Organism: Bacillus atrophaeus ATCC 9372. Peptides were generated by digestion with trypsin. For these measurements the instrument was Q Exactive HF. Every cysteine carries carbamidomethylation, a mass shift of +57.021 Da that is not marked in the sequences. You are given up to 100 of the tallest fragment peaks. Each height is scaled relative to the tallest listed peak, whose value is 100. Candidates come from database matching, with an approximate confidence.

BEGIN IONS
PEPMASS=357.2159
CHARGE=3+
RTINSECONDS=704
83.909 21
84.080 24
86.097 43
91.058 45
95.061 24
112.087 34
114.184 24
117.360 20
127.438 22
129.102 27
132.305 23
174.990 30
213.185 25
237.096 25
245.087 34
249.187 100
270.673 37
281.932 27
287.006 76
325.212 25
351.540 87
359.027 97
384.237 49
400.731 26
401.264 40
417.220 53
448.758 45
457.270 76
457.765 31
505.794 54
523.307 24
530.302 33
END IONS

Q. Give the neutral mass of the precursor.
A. A neutral mass of 1068.626 Da follows from (m/z − 1.00728) × 3.

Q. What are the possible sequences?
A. RLNRLNQR
Estimated probability: 0.99

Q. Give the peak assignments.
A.
  86.097 immonium L/I
  112.087 immonium R-NH3
  270.673 b4^2
  351.540 p-NH3^3
  384.237 b3
  400.731 y6^2
  417.220 y3
  448.758 y7-NH3^2
  457.270 y7^2
  523.307 b4-NH3
  530.302 y4